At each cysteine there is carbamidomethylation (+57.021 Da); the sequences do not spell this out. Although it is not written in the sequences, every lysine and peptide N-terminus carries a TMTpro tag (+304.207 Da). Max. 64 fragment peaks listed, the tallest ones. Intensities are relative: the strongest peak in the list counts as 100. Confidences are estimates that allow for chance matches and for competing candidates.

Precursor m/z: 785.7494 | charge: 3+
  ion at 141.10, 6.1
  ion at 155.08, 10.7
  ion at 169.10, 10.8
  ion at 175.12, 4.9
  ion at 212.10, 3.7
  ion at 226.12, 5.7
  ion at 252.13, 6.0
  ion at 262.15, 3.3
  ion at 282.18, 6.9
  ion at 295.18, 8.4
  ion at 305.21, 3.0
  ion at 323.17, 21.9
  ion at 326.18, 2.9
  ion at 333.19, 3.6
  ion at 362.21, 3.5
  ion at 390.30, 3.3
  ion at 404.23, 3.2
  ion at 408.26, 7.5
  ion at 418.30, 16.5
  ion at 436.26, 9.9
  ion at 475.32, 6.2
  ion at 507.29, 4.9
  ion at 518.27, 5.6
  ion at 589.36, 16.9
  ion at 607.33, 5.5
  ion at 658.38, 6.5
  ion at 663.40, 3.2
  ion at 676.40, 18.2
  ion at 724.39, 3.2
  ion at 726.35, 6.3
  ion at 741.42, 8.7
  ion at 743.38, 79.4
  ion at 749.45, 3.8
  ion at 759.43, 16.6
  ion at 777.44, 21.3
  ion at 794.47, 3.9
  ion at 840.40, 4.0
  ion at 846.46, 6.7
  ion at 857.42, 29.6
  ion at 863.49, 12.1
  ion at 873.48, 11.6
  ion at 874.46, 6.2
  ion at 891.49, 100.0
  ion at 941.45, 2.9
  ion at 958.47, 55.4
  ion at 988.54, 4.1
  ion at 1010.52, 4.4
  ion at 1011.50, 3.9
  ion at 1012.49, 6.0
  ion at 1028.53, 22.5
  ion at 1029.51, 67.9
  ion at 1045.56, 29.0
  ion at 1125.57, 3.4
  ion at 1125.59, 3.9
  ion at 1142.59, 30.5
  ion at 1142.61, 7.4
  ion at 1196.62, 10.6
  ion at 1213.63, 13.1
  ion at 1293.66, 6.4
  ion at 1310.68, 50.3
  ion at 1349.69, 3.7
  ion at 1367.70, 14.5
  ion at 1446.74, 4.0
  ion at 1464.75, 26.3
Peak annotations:
| m/z | ion |
|---|---|
| 175.12 | y1 +R |
| 262.15 | y2 +S |
| 333.19 | y3 +A |
| 404.23 | y4 +A |
| 518.27 | y5 +N |
| 743.38 | y7 +PQ |
| 857.42 | y8 +N |
| 958.47 | y9 +T |
| 1029.51 | y10 +A |
| 1142.59 | y11 +L |
| 1310.68 | y13 +PA |
| 1367.70 | y14 +G |
| 1464.75 | y15 +P |
| 418.30 | b1 +I |
| 475.32 | b2 +G |
| 589.36 | b3 +N |
| 676.40 | b4 +S |
| 777.44 | b5 +T |
| 891.49 | b6 +N |
| 988.54 | b7 +P |
| 1045.56 | b8 +G |
| 1142.61 | b9 +P |
| 726.35 | y7-NH3 |
| 840.40 | y8-NH3 |
| 941.45 | y9-NH3 |
| 1011.50 | y10-H2O |
| 1012.49 | y10-NH3 |
| 1125.57 | y11-NH3 |
| 1293.66 | y13-NH3 |
| 1349.69 | y14-H2O |
| 1446.74 | y15-H2O |
| 658.38 | b4-H2O |
| 759.43 | b5-H2O |
| 873.48 | b6-H2O |
| 874.46 | b6-NH3 |
| 1028.53 | b8-NH3 |
| 1125.59 | b9-NH3 |
| 1196.62 | b10-NH3 |
| 390.30 | a1 |
| 749.45 | a5 |
| 863.49 | a6 |
| 141.10 | internal-PA-CO |
| 155.08 | internal-PG |
| 169.10 | internal-PA |
| 212.10 | internal-NP |
| 226.12 | internal-PQ |
| 252.13 | internal-PGP |
| 282.18 | internal-PAL |
| 323.17 | internal-PGPA |
| 436.26 | internal-PGPAL |
| 507.29 | internal-PGPALA |
| 305.21 | cleaved tag |
Best match: IGNSTNPGPALATNPQNAASR
Chance of being right: 99%
Molecular formula: C92[13C]7H164N30[15N]2O34
Monoisotopic mass: 2354.2263 Da
Mass error: +0.0 ppm
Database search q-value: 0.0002
Source protein: Voltage-dependent P/Q-type calcium channel subunit alpha-1A (Cacna1a, P54282)
Location: 1055-1075
Protein's organism: Rattus norvegicus
Stretches of unproven order: P15-Q16

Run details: Taxon: Rattus norvegicus. Recorded for this sample: material: hippocampus; time: young adult (8 weeks old at start); tmt mix: ethanol gavage and water gavage rats; fraction: 3. The digest was prepared with trypsin. The peptides were measured on Q Exactive HF.